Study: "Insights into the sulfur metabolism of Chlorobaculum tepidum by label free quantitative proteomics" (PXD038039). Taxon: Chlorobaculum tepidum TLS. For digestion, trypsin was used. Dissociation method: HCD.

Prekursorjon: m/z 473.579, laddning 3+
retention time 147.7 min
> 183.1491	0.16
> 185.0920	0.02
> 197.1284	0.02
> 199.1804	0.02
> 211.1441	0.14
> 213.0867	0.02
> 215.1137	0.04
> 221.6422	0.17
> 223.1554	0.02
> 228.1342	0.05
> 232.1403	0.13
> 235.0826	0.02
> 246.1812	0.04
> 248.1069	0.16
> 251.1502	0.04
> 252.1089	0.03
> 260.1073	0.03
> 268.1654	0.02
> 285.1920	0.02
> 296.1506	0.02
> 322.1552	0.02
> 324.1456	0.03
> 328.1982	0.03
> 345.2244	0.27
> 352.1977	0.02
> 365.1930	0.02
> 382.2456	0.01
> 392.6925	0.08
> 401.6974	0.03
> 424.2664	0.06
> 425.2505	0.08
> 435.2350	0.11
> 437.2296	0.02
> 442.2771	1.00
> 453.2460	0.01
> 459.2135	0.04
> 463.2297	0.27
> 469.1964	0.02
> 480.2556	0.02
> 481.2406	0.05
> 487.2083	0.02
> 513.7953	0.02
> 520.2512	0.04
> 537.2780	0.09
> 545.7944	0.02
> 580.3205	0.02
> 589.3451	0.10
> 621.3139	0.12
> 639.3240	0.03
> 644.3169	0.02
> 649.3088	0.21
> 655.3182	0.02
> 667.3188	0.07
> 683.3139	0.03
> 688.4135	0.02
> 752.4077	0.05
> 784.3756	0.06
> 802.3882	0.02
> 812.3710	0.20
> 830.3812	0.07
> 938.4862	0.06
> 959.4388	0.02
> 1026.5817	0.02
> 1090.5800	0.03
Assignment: ETLHWYFPLGR - near certain
Modified residues: none
Molecular formula: C69H95N17O16
Theoretical neutral mass: 1417.7143 Da
Intensity explained: 73%
Bond coverage: 6 of 10
Organism: Chlorobaculum tepidum
Peak assignments:
| m/z | ion |
|---|---|
| 183.1491 | int. PL-28 |
| 211.1441 | int. PL |
| 213.0867 | b2-18 |
| 215.1137 | y2-17 |
| 221.6422 | y4^2+ |
| 223.1554 | int. LH-28 |
| 232.1403 | y2 |
| 251.1502 | int. LH |
| 268.1654 | int. PLG |
| 296.1506 | int. HW-28 |
| 324.1456 | int. HW |
| 328.1982 | y3-17 |
| 345.2244 | y3 |
| 352.1977 | int. TLH |
| 424.2664 | y4-18 |
| 425.2505 | y4-17 |
| 437.2296 | int. LHW |
| 442.2771 | y4 |
| 453.2460 | a4 |
| 463.2297 | b4-18 |
| 481.2406 | b4 |
| 487.2083 | int. HWY |
| 589.3451 | y5 |
| 639.3240 | a5 |
| 649.3088 | b5-18 |
| 667.3188 | b5 |
| 752.4077 | y6 |
| 802.3882 | a6 |
| 812.3710 | b6-18 |
| 830.3812 | b6 |
| 938.4862 | y7 |
| 959.4388 | b7-18 |